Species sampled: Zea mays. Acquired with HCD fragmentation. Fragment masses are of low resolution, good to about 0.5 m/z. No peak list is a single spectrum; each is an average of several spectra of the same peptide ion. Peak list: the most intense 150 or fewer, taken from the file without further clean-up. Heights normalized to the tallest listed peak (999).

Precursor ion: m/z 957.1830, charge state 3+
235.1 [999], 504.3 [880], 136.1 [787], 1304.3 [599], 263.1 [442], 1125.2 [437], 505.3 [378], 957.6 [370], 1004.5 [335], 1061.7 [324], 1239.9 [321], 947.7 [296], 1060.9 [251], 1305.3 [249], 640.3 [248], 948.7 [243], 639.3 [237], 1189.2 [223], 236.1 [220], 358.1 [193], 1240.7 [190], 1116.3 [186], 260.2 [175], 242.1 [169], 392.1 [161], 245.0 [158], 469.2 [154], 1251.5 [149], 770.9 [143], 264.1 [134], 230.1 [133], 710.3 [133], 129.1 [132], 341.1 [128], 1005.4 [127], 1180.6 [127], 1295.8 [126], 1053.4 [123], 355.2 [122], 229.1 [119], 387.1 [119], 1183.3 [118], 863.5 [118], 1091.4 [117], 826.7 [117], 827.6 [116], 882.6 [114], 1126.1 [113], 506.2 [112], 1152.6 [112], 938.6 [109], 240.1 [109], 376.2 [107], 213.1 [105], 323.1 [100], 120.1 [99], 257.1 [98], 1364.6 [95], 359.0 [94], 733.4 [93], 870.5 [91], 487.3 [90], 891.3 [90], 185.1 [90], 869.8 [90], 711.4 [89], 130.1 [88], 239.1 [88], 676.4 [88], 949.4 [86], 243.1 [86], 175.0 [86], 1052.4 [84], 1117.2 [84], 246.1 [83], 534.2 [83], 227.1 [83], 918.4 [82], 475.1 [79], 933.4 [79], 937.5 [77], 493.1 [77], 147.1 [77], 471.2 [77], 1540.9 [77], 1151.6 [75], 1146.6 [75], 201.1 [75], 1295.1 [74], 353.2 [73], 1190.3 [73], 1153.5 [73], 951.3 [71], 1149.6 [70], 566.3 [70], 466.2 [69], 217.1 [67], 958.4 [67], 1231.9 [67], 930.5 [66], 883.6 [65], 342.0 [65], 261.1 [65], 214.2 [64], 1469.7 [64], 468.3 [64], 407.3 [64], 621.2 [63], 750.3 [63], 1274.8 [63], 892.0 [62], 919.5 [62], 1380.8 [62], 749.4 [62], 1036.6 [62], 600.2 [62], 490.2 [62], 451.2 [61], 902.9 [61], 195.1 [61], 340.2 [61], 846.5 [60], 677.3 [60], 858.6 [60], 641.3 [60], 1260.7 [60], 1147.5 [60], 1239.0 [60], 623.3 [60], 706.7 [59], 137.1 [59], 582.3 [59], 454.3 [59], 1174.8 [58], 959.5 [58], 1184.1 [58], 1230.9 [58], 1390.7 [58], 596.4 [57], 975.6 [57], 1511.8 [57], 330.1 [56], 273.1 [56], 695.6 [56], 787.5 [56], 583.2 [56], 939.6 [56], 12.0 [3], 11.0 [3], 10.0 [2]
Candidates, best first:
1. YVETQQ(deam)LLLQIAGHKDILEGDPFLK [favoured]
2. YVETQ(deam)QLLLQIAGHKDILEGDPFLK [outside chance]
3. YVETQQLLLQ(deam)IAGHKDILEGDPFLK [outside chance]
Positional isomers that this scan does not fully resolve.
Protein match: Phosphoenolpyruvate carboxylase 1 (PEP1, P04711)
Taxon: Zea mays
Assigned peaks, assuming the first: {"147.1": "y1", "260.2": "y2", "407.3": "y3", "504.3": "y4", "676.4": "y6", "918.4": "y8", "1146.6": "y10", "1274.8": "y11", "891.3": "y16++", "947.7": "y17++", "1004.5": "y18++", "1060.9": "y19++", "1125.2": "y20++", "1189.2": "y21++", "1239.9": "y22++", "1304.3": "y23++", "263.1": "b2", "392.1": "b3", "493.1": "b4", "621.2": "b5", "750.3": "b6", "863.5": "b7", "129.1": "y1-H2O", "242.1": "y2-H2O", "487.3": "y4-NH3", "245.0": "b2-H2O", "475.1": "b4-H2O", "733.4": "b6-NH3", "235.1": "a2", "120.1": "F immonium", "136.1": "Y immonium", "505.3": "y4 iso1", "1147.5": "y10 iso1"}